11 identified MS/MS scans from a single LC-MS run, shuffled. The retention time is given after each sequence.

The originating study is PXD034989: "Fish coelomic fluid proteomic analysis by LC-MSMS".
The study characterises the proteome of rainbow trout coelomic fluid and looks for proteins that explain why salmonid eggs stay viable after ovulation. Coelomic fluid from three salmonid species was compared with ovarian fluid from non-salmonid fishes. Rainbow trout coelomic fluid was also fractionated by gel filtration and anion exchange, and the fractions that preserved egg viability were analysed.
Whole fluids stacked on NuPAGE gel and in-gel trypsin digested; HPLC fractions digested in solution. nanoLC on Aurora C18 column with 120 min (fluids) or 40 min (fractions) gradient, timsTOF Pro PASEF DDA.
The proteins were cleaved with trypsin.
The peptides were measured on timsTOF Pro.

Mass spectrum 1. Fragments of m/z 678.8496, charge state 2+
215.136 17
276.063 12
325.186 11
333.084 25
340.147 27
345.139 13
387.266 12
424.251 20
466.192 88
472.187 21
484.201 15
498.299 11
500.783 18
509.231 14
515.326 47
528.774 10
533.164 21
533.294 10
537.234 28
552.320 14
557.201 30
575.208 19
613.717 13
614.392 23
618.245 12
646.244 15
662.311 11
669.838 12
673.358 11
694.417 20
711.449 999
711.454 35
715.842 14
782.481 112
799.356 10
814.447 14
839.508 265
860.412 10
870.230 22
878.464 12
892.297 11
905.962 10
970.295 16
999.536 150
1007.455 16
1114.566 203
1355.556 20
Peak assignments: y3 = 387.27; y4 = 515.33; y5 = 614.39; y6 = 711.45; y7 = 782.48; y8 = 839.51; y9 = 999.54; y10 = 1114.57; b5 = 575.21; b6 = 646.24; y4-NH3 = 498.30; y6-NH3 = 694.42; b3-H2O = 340.15; b5-H2O = 557.20; a2 = 215.14; precursor-H2O(2+) = 669.84; int. DC[Carbamidomethyl] = 276.06; int. PVQ = 325.19; int. DC[Carbamidomethyl]G = 333.08; int. PVQV = 424.25
Best candidate: ELDC[Carbamidomethyl]GAPVQVLR
Assignment confidence: 99%
Retention time: 50.0 min

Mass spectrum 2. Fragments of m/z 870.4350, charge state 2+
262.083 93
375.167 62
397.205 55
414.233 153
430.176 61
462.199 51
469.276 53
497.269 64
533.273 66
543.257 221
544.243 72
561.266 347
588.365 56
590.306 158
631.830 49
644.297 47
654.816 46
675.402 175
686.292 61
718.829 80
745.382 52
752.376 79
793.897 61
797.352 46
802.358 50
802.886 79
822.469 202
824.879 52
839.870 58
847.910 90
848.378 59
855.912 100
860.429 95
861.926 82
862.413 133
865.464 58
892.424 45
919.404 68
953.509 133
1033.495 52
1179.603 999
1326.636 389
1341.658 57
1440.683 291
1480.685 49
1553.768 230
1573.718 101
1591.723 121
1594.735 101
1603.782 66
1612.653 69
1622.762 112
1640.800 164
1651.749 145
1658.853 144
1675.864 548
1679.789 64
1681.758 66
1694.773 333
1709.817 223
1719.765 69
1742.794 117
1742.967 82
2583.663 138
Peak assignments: y5 = 588.37; y6 = 675.40; y7 = 822.47; y8 = 953.51; y10 = 1179.60; y10(2+) = 590.31; y11 = 1326.64; y12 = 1440.68; y13 = 1553.77; y14 = 1640.80; b4 = 414.23; b5 = 561.27; b13 = 1480.69; y11-H2O(2+) = 654.82; b4-NH3 = 397.21; b5-CH4SO = 497.27; b5-H2O = 543.26; b5-NH3 = 544.24; a5 = 533.27; precursor-NH3(2+) = 861.93; int. NM[Oxidation] = 262.08; int. INM[Oxidation] = 375.17; int. SINM[Oxidation] = 462.20
Best candidate: VSINM[Oxidation]PEMFSSQILK
Assignment confidence: 99%
Retention time: 72.3 min

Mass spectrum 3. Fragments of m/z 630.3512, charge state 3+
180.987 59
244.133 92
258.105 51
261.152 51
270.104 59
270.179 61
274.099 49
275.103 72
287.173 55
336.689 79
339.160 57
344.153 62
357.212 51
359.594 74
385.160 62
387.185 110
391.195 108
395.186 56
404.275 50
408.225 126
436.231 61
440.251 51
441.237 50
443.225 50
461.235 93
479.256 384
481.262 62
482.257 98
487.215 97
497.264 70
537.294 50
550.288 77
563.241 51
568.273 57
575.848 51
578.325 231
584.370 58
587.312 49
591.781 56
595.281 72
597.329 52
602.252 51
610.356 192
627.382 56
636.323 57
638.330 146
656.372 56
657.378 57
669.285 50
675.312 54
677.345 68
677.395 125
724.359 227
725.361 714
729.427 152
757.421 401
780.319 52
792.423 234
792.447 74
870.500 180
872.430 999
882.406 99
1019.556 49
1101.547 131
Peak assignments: y3 = 408.23; y4 = 479.26; y5 = 578.33; y6 = 677.40; y9 = 1019.56; b2 = 244.13; b4 = 440.25; b5 = 497.26; b6 = 610.36; b7 = 757.42; b8 = 870.50; b12(2+) = 656.37; y3-NH3 = 391.20; a7 = 729.43; int. VGL = 270.18; int. PVGLFL = 627.38
Best candidate: KDPVGLFLLDNVVANFK
Assignment confidence: 98%
Retention time: 96.0 min

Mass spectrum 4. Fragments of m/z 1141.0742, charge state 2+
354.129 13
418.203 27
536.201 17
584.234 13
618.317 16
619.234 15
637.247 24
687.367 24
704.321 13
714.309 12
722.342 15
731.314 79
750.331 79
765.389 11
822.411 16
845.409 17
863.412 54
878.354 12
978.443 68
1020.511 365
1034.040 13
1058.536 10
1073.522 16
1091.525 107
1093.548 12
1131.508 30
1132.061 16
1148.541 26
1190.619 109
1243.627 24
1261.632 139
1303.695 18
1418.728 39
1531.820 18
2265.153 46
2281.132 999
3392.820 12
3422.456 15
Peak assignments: y3 = 418.20; y5 = 618.32; y6 = 765.39; y7 = 822.41; y9 = 1020.51; y11 = 1190.62; y12 = 1303.70; y13 = 1418.73; y14 = 1531.82; b5 = 536.20; b6 = 637.25; b7 = 750.33; b8 = 863.41; b9 = 978.44; b10 = 1091.53; b11 = 1148.54; b12 = 1261.63; b6-H2O = 619.23; b8-H2O = 845.41; b10-H2O = 1073.52; b12-H2O = 1243.63; a7 = 722.34; precursor-H2O(2+) = 1132.06; precursor = 2281.13
Best candidate: TDATM[Oxidation]TILDIGIPTGFTVENR
Assignment confidence: 99%
Retention time: 89.9 min

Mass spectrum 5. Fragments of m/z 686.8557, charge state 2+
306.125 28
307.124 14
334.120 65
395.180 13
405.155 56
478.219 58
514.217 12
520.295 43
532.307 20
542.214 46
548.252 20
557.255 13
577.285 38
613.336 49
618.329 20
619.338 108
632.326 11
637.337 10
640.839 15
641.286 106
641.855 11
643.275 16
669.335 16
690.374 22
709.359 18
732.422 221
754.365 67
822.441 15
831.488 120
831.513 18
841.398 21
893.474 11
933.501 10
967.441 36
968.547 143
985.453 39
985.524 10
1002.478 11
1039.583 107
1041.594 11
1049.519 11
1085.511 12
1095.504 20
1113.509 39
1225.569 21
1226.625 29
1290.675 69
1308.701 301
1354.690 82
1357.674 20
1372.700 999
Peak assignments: y5 = 532.31; y6 = 619.34; y7 = 732.42; y8 = 831.49; y9 = 968.55; y10 = 1039.58; y10(2+) = 520.30; y11(2+) = 613.34; b2 = 334.12; b3 = 405.16; b4 = 542.21; b5 = 641.29; b6 = 754.37; b7 = 841.40; b9 = 985.45; b10 = 1113.51; b10(2+) = 557.26; b4-CH4SO = 478.22; b5-CH4SO = 577.29; b9-H2O = 967.44; b10-H2O = 1095.50; b10-H2O(2+) = 548.25; a2 = 306.13; a4 = 514.22; a10 = 1085.51; precursor = 1372.70; int. WAH = 395.18
Best candidate: M[Oxidation]WAHVLSGSQIK
Assignment confidence: 99%
Retention time: 34.6 min

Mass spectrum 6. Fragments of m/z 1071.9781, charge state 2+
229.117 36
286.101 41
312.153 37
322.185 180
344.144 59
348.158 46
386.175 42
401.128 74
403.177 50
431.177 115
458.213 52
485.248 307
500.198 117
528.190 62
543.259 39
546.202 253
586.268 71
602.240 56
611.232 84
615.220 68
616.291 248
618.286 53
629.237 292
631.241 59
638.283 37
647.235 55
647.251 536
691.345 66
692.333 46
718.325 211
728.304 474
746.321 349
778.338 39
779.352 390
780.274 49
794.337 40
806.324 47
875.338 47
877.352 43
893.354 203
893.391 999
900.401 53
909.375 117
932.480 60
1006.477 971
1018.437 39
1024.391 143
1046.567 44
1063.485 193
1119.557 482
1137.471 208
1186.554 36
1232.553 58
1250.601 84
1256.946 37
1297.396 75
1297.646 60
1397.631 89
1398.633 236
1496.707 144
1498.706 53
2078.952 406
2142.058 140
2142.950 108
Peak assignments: y2 = 322.19; y3 = 485.25; y4 = 616.29; y5 = 779.35; y6 = 893.39; y7 = 1006.48; y8 = 1119.56; y9 = 1250.60; y10 = 1397.63; y11 = 1496.71; y14(2+) = 900.40; b2 = 229.12; b3 = 344.14; b4 = 431.18; b5 = 546.20; b6 = 647.25; b7 = 746.32; b8 = 893.35; b9 = 1024.39; b10 = 1137.47; b5-H2O = 528.19; b6-H2O = 629.24; b7-H2O = 728.30; b8-H2O = 875.34; b11-CH4SO = 1186.55; b11-H2O = 1232.55; a7 = 718.33; precursor = 2142.95; int. TVM[Oxidation] = 348.16
Best candidate: DLDSDTVM[Oxidation]MLINYMYFR
Assignment confidence: 99%
Retention time: 100.2 min

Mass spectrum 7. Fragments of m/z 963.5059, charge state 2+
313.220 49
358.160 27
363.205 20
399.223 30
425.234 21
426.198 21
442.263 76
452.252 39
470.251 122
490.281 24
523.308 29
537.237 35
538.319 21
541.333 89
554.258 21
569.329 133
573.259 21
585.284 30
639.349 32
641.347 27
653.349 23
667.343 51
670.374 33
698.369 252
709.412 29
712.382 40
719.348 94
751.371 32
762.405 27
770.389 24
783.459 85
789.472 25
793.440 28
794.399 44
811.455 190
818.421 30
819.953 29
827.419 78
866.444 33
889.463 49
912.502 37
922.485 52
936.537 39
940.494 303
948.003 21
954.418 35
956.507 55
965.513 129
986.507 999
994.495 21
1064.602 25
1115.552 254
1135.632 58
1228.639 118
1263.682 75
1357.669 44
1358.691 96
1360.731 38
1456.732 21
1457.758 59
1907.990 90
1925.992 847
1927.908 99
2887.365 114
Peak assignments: y4 = 490.28; y6 = 719.35; y7 = 818.42; y8 = 889.46; y9 = 986.51; y10 = 1115.55; y11 = 1228.64; y12 = 1357.67; y13 = 1456.73; b6 = 569.33; b7 = 698.37; b8 = 811.46; b9 = 940.49; b5-H2O = 452.25; b8-H2O = 793.44; b9-H2O = 922.49; a6 = 541.33; a7 = 670.37; a8 = 783.46; a9 = 912.50; precursor = 1925.99; int. EVE = 358.16; int. GIEV = 399.22
Best candidate: GLGIEVELEPAVNDALMR
Assignment confidence: 99%
Retention time: 85.8 min

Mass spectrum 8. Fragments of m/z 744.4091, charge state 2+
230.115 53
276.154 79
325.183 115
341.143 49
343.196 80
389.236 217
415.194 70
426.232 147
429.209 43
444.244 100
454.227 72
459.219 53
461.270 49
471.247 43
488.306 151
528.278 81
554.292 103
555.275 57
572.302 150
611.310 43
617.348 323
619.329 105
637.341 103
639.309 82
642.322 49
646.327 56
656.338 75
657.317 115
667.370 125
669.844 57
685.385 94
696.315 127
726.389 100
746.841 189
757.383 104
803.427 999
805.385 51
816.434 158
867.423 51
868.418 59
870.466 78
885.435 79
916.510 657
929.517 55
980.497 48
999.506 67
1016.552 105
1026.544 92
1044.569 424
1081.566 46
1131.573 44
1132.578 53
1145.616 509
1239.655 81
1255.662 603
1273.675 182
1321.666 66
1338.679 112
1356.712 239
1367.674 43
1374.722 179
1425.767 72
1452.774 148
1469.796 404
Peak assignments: y2 = 276.15; y3 = 389.24; y4 = 488.31; y5 = 617.35; y6 = 803.43; y7 = 916.51; y8 = 1044.57; y9 = 1145.62; y10 = 1273.68; y10(2+) = 637.34; y11 = 1374.72; b3 = 343.20; b4 = 444.24; b5 = 572.30; b6 = 685.39; y10-H2O = 1255.66; y11-H2O = 1356.71; b3-H2O = 325.18; b4-H2O = 426.23; b5-H2O = 554.29; b5-NH3 = 555.28; b6-H2O = 667.37; b9-H2O = 1081.57; int. TQ = 230.12; int. WEV = 415.19; int. IWE = 429.21; int. TQTQ = 459.22; int. IWEV = 528.28
Best candidate: LTQTQIWEVIEK
Assignment confidence: 99%
Probably mixed in: GINADSLAVDWVAR/2 at m/z 743.88, with y5 = 646.33; y7 = 816.43; y8 = 929.52; y9 = 1016.55; y10 = 1131.57
Retention time: 72.6 min

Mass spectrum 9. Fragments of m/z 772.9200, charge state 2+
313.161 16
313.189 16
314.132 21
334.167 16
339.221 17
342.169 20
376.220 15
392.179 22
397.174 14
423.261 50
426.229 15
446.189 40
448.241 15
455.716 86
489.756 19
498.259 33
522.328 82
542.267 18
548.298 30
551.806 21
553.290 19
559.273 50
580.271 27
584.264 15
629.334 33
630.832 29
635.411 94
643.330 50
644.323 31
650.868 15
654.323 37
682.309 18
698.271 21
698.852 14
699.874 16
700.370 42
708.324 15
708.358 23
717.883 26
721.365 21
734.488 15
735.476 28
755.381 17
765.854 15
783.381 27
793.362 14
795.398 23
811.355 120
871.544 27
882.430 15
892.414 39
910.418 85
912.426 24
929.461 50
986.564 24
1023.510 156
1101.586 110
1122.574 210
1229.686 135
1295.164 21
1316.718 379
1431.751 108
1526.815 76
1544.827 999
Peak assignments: y3 = 423.26; y4 = 522.33; y5 = 635.41; y6 = 734.49; y7 = 871.54; y8 = 986.56; y9 = 1101.59; y10 = 1229.69; y11 = 1316.72; y12 = 1431.75; b5 = 559.27; b7 = 811.36; b8 = 910.42; b8(2+) = 455.72; b9 = 1023.51; b10 = 1122.57; b11(2+) = 643.33; b12(2+) = 699.87; b4-H2O = 426.23; b7-H2O(2+) = 397.17; b8-H2O = 892.41; a8 = 882.43; precursor = 1544.83; int. IVY = 376.22; int. DSKD = 446.19
Best candidate: LDSKDDHVIVYLK
Assignment confidence: 99%
Retention time: 38.9 min

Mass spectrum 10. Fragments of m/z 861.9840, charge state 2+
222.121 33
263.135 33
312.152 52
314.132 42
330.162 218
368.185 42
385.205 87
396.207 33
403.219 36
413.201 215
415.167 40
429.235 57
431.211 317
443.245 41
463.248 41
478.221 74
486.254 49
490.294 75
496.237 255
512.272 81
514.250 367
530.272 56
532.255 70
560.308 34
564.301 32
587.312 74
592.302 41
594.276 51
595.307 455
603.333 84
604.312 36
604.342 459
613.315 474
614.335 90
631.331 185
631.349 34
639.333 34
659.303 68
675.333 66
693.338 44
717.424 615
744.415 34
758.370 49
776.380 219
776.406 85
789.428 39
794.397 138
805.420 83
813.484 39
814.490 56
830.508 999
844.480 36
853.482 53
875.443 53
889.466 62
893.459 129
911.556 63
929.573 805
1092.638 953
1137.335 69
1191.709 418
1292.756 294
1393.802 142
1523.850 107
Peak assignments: y4 = 490.29; y5 = 604.34; y6 = 717.42; y7 = 830.51; y8 = 929.57; y9 = 1092.64; y10 = 1191.71; y11 = 1292.76; y12 = 1393.80; b3 = 330.16; b4 = 431.21; b5 = 532.26; b6 = 631.33; b7 = 794.40; b8 = 893.46; y5-NH3 = 587.31; y7-NH3 = 813.48; y8-H2O = 911.56; b3-H2O = 312.15; b4-H2O = 413.20; b5-H2O = 514.25; b6-H2O = 613.32; b7-H2O = 776.38; b8-H2O = 875.44; a4 = 403.22; a6 = 603.33; precursor-NH3(2+) = 853.48
Best candidate: TVETTVYVLLNTLTR
Assignment confidence: 99%
Retention time: 97.1 min

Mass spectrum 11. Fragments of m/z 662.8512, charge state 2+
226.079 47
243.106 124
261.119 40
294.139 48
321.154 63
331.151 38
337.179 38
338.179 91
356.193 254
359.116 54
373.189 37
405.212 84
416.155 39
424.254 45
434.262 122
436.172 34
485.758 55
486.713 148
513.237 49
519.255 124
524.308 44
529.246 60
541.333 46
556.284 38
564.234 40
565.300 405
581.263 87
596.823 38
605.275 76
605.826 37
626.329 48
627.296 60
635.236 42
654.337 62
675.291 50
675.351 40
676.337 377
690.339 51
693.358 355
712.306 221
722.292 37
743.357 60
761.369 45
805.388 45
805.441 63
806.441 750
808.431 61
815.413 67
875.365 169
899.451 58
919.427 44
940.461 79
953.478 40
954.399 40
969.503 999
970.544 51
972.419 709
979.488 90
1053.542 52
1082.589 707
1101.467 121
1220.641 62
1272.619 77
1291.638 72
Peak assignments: y4 = 434.26; y5 = 565.30; y6 = 693.36; y7 = 806.44; y8 = 969.50; y9 = 1082.59; y10(2+) = 605.83; b2 = 243.11; b3 = 356.19; b4 = 519.26; y6-H2O = 675.35; y6-NH3 = 676.34; y10-H2O(2+) = 596.82; b2-NH3 = 226.08; b3-H2O = 338.18; precursor-NH3(2+) = 654.34; int. LQM = 373.19; int. QLY = 405.21
Best candidate: NQLYLQMSSLK
Assignment confidence: 99%
Retention time: 56.8 min